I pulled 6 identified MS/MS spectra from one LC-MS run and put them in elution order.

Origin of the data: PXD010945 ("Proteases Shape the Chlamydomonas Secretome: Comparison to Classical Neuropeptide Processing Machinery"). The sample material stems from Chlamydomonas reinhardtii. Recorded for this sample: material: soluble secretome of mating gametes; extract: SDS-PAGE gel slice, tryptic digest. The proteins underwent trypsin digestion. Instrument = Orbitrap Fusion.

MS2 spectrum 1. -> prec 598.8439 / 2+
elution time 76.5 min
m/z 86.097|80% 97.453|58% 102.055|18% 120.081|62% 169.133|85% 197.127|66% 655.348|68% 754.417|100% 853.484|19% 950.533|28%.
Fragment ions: 120.081 imm. F, 169.133 internal-PV-CO, 197.127 internal-PV, 655.348 y7+, 754.417 y8+, 853.484 y9+, 950.533 y10+
Suggested sequence: VFPVVGTAPGPR
Posterior probability: 0.90
Intensity explained: 73%; Bonds covered: 4 of 11; Order taken from the database: V1-F2, G6-R12

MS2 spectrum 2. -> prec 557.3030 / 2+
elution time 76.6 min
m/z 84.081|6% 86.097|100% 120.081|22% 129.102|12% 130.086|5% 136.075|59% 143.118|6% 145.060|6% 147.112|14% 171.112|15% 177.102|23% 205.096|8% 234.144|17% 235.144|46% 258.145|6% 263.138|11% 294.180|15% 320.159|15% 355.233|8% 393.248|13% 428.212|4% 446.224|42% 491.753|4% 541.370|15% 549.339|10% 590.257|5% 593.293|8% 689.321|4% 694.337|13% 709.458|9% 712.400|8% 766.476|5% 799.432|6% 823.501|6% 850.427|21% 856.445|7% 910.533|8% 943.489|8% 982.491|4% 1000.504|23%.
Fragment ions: 84.081 imm. K-NH3, 86.097 imm. L/I, 120.081 imm. F, 129.102 y1-H2O+, 130.086 y1-NH3+, 136.075 imm. Y, 143.118 a2+, 145.060 internal-GS, 147.112 y1+, 171.112 b2+, 258.145 b3+, 294.180 y2+, 320.159 internal-YGV, 393.248 y3+, 491.753 y10-H2O++, 549.339 y5+, 712.400 y6+, 799.432 y7+, 856.445 y8+, 943.489 y9+, 982.491 y10-H2O+, 1000.504 y10+
Suggested sequence: IGSGSYGVVFK
Posterior probability: 0.99
Intensity explained: 59%; Bonds covered: 9 of 10; Order taken from the database: G7-V8

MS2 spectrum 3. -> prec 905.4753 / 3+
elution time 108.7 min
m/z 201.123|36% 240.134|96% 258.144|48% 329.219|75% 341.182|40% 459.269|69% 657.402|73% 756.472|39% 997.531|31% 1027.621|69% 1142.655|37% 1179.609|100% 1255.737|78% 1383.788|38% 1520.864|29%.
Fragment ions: 201.123 b2+, 240.134 b3-H2O+, 258.144 b3+, 459.269 y5+, 657.402 y7+, 756.472 y8+, 1027.621 y11+, 1142.655 y12+, 1179.609 y24++, 1255.737 y13+, 1383.788 y14+, 1520.864 y15+
Suggested sequence: VTGVTYTDAAGASHQLDASLVVVGVGAR
Posterior probability: 0.90
Intensity explained: 83%; Bonds covered: 11 of 27; Order taken from the database: V1-T2, T5-S13, A18-L20, G24-R28

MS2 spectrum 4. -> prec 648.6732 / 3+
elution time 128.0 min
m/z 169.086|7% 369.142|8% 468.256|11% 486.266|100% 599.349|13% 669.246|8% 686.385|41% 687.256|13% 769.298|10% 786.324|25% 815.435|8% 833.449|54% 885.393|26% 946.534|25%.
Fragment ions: 369.142 b3-NH3+, 486.266 y5+, 599.349 y6+, 669.246 b6-H2O+, 686.385 y7+, 687.256 b6+, 769.298 b7-NH3+, 786.324 b7+, 815.435 y8-H2O+, 833.449 y8+, 885.393 b8+, 946.534 y9+
Suggested sequence: QEQGEDVVLLFSLPGGQK
Posterior probability: 0.90
Intensity explained: 95%; Bonds covered: 8 of 17; Order taken from the database: Q1-D6, P14-K18

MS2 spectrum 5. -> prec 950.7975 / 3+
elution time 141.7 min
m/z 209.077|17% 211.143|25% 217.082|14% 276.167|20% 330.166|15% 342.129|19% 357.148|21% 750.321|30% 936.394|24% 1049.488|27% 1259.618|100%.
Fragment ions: 211.143 internal-LP, 217.082 b2+, 276.167 y2+, 330.166 b3+, 342.129 internal-PED, 750.321 y6+, 936.394 y7+, 1049.488 y8+, 1259.618 y10+
Suggested sequence: SELAGYASSLPEDLGTPLLWSEEETR
Posterior probability: 0.90
Intensity explained: 88%; Bonds covered: 7 of 25; Order taken from the database: S1-E2, A4-T16, P17-L18, S21-E24, T25-R26

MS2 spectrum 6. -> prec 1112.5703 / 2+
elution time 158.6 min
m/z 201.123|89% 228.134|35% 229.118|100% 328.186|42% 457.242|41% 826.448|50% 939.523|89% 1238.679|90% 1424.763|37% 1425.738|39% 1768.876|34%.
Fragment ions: 201.123 a2+, 228.134 internal-VQ, 229.118 b2+, 328.186 b3+, 457.242 y3+, 826.448 y7+, 939.523 y8+, 1238.679 y11+, 1424.763 y12+, 1768.876 y15+
Suggested sequence: DLVQTDQWDAILANAIYFK
Posterior probability: 0.90
Intensity explained: 94%; Bonds covered: 8 of 18; Order taken from the database: D1-L2, T5-Q7, D9-I11, A13-I16, Y17-K19